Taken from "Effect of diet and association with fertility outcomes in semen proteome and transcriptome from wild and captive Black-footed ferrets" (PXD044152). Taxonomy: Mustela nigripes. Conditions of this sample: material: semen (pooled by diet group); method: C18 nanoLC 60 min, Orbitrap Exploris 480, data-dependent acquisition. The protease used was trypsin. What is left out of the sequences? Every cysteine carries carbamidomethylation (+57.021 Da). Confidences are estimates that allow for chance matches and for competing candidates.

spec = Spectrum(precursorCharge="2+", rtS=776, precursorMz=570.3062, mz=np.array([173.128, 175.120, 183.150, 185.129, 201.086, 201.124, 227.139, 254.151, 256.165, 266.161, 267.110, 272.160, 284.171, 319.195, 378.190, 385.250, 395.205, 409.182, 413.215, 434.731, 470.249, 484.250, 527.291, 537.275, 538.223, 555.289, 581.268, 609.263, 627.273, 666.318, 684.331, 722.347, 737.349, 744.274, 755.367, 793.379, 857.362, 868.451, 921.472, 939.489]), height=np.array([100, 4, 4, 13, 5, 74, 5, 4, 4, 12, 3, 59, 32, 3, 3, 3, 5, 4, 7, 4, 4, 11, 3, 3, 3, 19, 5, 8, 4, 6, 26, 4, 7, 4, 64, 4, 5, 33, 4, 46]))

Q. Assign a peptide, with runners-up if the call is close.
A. SLALAEAAEHK
Probability correct: 0.99

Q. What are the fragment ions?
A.
| m/z | ion |
|---|---|
| 173.13 | a2 |
| 201.12 | b2 |
| 755.37 | y7 |
| 272.16 | b3 |
| 939.49 | y9 |
| 868.45 | y8 |
| 284.17 | y2 |
| 684.33 | y6 |
| 555.29 | y5 |
| 185.13 | internal LA |
| 266.16 | y2-H2O |
| 484.25 | y4 |
| 413.22 | y3 |
| 666.32 | y6-H2O |
| 395.21 | y3-H2O |
| 201.09 | internal AE |
| 921.47 | y9-H2O |
| 434.73 | y8²⁺ |
| 470.25 | y9²⁺ |
| 254.15 | b3-H2O |
| 409.18 | internal AAEH |
| 256.17 | internal ALA |
| 378.19 | y7²⁺ |
| 267.11 | internal EH |
| 537.28 | y5-H2O |

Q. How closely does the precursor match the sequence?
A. Using the theoretical m/z of 570.3064, one obtains an error of -0.3 ppm.

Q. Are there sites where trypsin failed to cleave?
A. Missed sites: 0.